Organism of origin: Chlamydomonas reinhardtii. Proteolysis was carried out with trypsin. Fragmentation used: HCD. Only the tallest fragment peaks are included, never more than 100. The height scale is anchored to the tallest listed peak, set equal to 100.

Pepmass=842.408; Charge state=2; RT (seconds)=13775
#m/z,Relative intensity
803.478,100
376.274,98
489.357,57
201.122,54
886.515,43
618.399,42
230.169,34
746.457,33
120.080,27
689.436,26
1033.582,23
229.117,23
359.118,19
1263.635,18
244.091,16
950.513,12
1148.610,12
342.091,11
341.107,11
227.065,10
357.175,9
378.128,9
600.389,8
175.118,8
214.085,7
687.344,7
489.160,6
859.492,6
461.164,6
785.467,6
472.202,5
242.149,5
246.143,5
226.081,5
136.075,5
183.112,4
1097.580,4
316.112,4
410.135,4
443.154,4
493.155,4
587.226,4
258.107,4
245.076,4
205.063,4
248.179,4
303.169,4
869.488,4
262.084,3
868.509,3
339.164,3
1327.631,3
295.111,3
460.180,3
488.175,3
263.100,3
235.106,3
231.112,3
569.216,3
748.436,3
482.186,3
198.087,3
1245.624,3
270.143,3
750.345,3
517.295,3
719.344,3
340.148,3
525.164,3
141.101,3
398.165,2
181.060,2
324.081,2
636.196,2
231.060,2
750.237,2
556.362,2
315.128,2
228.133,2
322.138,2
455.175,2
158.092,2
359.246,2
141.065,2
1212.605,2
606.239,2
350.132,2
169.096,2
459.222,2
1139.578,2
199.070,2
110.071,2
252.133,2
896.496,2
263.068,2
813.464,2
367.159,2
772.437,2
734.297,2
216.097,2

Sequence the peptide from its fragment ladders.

The 2+ precursor ion, m/z 842.408, has neutral mass 1682.801 Da.

y ions in order from the C-terminus, measured from water plus a proton (19.018):
y1 376.274: +357.256 = K(+229.16)
y2 489.357: +113.083 = L/I
y3 618.399: +129.042 = E
y4 689.436: +71.037 = A
y5 746.457: +57.021 = G
y6 803.478: +57.021 = G
y7 950.513: +147.035 = M(+15.99)
y8 1097.580: +147.067 = F
y9 1212.605: +115.025 = D
y10 1327.631: +115.026 = D
From: last y ion; to: whole peptide (MH+); difference: 356.18 = a gap, left open

Stepping through the b ions from the N-terminus, beginning from a proton (1.007):
b2 229.117: +228.110 = possibly D + L/I, or E + V, or M + P
b3 357.175: +128.058 = Q
b4 472.202: +115.027 = D
b5 587.226: +115.024 = D
b6 734.297: +147.071 = F

These singly charged ions give only part of the sequence: [228.110]QDDFM(ox)GGAELK(tmt). L stands for leucine or isoleucine, which have the same mass.

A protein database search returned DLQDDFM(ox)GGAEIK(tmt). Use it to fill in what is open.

228.110 = DL (calculated 228.111)
The peptide's calculated mass is 1682.802 Da.

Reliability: firm
Peak assignments:
803.478	y6
376.274	y1
489.357	y2
201.122	a2
886.515	y7-CH4SO
618.399	y3
230.169	tag ion
746.457	y5
120.080	imm. F
689.436	y4
1033.582	y8-CH4SO
229.117	b2
359.118	int. QDD
1263.635	y10-CH4SO
244.091	int. QD
950.513	y7
1148.610	y9-CH4SO
357.175	b3
378.128	int. DDF
600.389	y3-H2O
785.467	y6-H2O
472.202	b4
242.149	int. LQ
1097.580	y8
410.135	int. DFM(ox)
587.226	b5
258.107	int. GAE
205.063	int. M(ox)G
262.084	int. M(ox)GG
339.164	b3-H2O
1327.631	y10
295.111	int. FM(ox)
263.100	int. DF
235.106	int. DF-CO
569.216	b5-H2O
719.344	y11-H2O++
340.148	b3-NH3
525.164	int. DDFM(ox)
231.060	int. DD
315.128	int. GGAE
455.175	b4-NH3
359.246	y1-NH3
1212.605	y9
734.297	b6
216.097	int. QD-CO